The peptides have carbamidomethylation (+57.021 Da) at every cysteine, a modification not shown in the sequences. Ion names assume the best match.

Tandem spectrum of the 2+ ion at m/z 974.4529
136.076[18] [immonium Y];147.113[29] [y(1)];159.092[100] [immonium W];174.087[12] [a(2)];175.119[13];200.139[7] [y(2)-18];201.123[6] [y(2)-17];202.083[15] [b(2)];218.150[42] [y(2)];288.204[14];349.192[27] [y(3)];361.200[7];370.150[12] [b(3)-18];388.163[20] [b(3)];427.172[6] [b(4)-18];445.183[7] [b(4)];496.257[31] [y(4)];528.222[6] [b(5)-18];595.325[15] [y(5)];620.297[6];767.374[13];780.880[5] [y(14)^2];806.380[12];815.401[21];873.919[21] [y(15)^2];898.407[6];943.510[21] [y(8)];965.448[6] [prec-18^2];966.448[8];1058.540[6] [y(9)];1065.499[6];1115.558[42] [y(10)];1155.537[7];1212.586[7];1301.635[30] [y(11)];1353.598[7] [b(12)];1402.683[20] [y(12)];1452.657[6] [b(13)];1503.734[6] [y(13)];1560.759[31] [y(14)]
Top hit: NSWGTTWGDKGYVFMAK
Reliability: 0.99
Mods: none; Theoretical neutral mass: 1946.8985 Da; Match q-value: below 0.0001; Residues whose order the peaks leave open: N1-S2, K10-Y12

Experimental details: Sampled organism(s): Dreissena polymorpha. The digest was prepared with trypsin. Acquired on Q Exactive.